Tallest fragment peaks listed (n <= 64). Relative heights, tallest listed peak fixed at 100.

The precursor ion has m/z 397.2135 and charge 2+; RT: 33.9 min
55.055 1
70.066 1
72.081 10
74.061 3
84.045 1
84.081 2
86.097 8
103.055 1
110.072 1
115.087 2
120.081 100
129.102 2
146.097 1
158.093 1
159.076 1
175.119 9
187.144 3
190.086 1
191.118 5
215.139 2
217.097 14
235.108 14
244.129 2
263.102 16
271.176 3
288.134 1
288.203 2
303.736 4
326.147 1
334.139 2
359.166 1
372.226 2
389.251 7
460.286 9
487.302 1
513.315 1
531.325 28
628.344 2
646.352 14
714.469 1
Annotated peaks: 74.061 immonium T | 86.097 immonium L/I | 120.081 immonium F | 158.093 y(1)-NH3 | 175.119 y(1) | 187.144 int TI-CO | 215.139 int TI | 235.108 a(2) | 244.129 int AAT | 263.102 b(2) | 271.176 y(2)-NH3 | 288.203 y(2) | 334.139 b(3) | 372.226 y(3)-NH3 | 389.251 y(3) | 460.286 y(4) | 513.315 y(5)-H2O | 531.325 y(5) | 628.344 y(6)-H2O | 646.352 y(6)
Sequences that fit: {"FDAATIR": "very strong, 99%"}
Mods: none | Chemical formula: C35H56N10O11 | Monoisotopic mass: 792.4130 Da | Precursor mass error: -0.7 ppm | Matched intensity: 81% | Cleavages seen: 6 of 6 | Protein: Redox-sensing transcriptional repressor Rex (rex, A0A3F3GZ95) | Protein positions: 44-50 | Species: Fructobacillus tropaeoli | Precursor neutral mass: 792.412 Da

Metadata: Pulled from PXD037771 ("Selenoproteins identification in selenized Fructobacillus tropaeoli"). organism=Fructobacillus tropaeoli. Conditions of this sample: strain: CRL 2034; material: cell-free extract; medium: MRSf; time: 24 h growth; extract: size-exclusion chromatography selenium peak fraction, trypsin digest. Proteins were subjected to digestion with trypsin. Mass spectrometer: Q Exactive HF. Fragmentation method: HCD.